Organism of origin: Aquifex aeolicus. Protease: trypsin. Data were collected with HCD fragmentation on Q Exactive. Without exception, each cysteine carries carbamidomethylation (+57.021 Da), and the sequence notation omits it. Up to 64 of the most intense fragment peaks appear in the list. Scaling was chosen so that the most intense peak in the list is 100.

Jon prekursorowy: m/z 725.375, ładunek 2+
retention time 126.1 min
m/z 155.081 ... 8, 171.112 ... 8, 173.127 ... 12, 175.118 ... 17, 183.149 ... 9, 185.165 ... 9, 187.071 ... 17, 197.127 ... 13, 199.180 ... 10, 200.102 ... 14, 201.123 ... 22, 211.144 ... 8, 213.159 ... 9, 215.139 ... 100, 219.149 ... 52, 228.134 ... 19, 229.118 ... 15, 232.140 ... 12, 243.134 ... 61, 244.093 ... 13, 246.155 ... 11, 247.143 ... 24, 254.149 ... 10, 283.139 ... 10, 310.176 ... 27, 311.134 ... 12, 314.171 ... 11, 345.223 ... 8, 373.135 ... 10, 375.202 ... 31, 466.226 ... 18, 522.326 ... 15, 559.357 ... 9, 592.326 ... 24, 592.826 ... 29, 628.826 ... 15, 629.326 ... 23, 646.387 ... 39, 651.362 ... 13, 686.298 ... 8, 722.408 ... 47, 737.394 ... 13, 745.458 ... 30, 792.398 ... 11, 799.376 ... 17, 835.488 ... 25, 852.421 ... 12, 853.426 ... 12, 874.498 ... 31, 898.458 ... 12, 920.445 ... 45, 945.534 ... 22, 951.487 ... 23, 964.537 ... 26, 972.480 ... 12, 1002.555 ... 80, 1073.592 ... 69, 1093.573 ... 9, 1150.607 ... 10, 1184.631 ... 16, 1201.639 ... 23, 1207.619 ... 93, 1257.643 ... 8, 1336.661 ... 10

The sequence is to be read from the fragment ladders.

The precursor ion at m/z 725.375 carries charge 2+, so its neutral mass is 1448.735 Da.

y ladder (C-terminus first), start = water + proton (19.018):
y2 310.176: +291.158 = a gap consistent with K + Y
y4 522.326: +212.150 = a gap consistent with L/I + V
y5 651.362: +129.036 = E
y6 722.408: +71.046 = A
y7 835.488: +113.080 = L/I
y8 964.537: +129.049 = E
y9 1093.573: +129.036 = E
y10 1150.607: +57.034 = G
y11 1207.619: +57.012 = G
y12 1336.661: +129.042 = E
Spacing between the final y ion and MH+: 113.08 = L/I

b series, N-terminal residue first, counted from a proton (1.007):
b2 243.134: +242.127 = a gap consistent with E + L/I, or K + N
b(n) 799.376: +556.242 = an unassigned stretch

These steps get as far as LEGGEELAE<212.150><291.158>, leaving the gaps open. L is written for L/I.

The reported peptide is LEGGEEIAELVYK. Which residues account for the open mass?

The gap of 212.150 is LV, calculated 212.152.
The gap of 291.158 is YK, calculated 291.158.
Calculated mass 1448.740 Da; observed 1448.735 Da.

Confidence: 0.99
Peak annotations:
310.176: y2
522.326: y4
651.362: y5
722.408: y6
835.488: y7
964.537: y8
1093.573: y9
1150.607: y10
1207.619: y11
1336.661: y12
243.134: b2
799.376: b8
215.139: a2
244.093: int EGG
314.171: int EIA
373.135: int EGGE
Probably mixed in: FVQAGAEVSTLLGR (2+), giving y1 175.118, y2 232.140, b2 247.143, y3 345.223, b3 375.202, y5 559.357, y6 646.387, y7 745.458, y8 874.498, y9 945.534, y10 1002.555, y11 1073.592